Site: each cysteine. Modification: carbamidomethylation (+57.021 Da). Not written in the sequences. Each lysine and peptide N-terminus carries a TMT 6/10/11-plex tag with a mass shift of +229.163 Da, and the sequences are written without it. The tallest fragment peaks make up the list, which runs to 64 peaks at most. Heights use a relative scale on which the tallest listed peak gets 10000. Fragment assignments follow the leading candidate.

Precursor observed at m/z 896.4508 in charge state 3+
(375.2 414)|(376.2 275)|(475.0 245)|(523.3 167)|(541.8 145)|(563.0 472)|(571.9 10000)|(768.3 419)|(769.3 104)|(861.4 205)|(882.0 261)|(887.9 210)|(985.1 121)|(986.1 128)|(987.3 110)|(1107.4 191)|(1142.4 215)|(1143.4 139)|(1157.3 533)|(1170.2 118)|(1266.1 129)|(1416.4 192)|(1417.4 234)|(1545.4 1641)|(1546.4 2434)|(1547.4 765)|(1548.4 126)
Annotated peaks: 375.2 -> y3 +LSR | 475.0 -> b3 +SSA | 571.9 -> b4 +P | 1545.4 -> b12 | 1157.3 -> b17²⁺
Peptide candidates:
* SSAPYFSAECTDPPKTDLSR 90%
Mods: only the fixed ones | Elemental formula: C111[13C]8H185N27[15N]2O39S | Calculated monoisotopic mass: 2686.3314 Da | Matched intensity: 64% | Backbone bonds with an ion: 4 of 19 | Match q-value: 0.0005

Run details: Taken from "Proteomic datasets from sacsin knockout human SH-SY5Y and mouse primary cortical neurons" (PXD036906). Sample organism: Mus musculus. Cleaved with trypsin. MS/MS fragmentation: CID. Fragment masses are of low resolution, good to about 0.5 m/z.